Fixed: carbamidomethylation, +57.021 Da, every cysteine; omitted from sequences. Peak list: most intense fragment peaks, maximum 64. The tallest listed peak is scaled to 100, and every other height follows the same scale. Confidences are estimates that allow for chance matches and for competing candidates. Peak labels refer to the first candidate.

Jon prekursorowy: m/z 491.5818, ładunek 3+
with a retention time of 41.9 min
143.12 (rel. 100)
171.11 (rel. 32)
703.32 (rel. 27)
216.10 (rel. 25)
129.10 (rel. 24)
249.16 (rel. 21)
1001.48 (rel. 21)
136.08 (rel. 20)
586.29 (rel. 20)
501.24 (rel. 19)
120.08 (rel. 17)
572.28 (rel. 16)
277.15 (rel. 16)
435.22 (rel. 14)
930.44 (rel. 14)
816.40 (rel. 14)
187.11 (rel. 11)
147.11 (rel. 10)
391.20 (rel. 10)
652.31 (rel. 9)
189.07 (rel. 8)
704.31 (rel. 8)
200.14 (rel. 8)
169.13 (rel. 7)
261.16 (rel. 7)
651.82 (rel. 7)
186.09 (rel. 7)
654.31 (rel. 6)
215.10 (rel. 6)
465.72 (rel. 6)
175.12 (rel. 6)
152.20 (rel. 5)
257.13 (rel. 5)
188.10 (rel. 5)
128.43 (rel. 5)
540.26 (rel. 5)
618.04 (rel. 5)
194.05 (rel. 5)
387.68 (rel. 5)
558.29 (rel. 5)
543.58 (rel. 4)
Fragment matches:
ion	m/z
y1-18	129.10
a2	143.12
y1	147.11
b2	171.11
AN internal	186.09
MG internal	189.07
y2	261.16
y11^3	391.20
y4	435.22
y8^2	465.72
y9^2	501.24
y5	572.28
y11^2	586.29
y12^2	651.82
y6	703.32
y7	816.40
y8	930.44
y9	1001.48
Candidate: GLMGIANIMHSSNK
Estimated probability: 99%
Theoretical neutral mass: 1471.7276 Da; Mass error: -2.7 ppm; Share of listed intensity explained: 63%; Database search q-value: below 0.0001; Residues whose order the peaks leave open: G1-L2, G4-I5

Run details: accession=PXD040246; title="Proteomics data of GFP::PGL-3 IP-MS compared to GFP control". The sample is from Caenorhabditis elegans. Sample details: material: embryos; treatment: heat stress (26 °C); extract: GFP-Trap immunoprecipitation. Proteolytic enzyme: trypsin. The spectra come from Orbitrap Exploris 480, and fragmentation was by HCD.